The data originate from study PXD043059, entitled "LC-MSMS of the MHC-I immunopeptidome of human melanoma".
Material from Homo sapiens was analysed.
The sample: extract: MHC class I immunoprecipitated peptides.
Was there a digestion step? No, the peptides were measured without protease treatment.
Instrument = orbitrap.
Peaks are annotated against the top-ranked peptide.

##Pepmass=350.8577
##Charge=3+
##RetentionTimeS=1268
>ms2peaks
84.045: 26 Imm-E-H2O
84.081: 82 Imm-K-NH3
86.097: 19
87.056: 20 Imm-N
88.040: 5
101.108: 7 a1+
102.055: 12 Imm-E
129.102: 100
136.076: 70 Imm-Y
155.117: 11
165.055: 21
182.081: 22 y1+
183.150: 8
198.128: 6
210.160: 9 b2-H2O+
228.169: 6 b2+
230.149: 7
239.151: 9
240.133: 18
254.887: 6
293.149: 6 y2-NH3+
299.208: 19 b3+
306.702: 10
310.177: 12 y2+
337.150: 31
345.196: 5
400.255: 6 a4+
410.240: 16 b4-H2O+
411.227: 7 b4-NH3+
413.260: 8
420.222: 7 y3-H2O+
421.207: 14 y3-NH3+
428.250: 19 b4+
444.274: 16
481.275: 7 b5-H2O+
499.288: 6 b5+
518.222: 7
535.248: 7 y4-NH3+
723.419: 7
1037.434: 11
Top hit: KVAEANQKY [confident]
Mods: none | Molecular formula: C46H75N13O15 | Mass error: +0.7 ppm | Bond coverage: 6 of 8 | Protein: U4/U6 small nuclear ribonucleoprotein Prp31 (PRPF31, Q8WWY3) | Observed mass: 1049.551 Da | Residues the ladder does not order: K1-V2, N6-Q7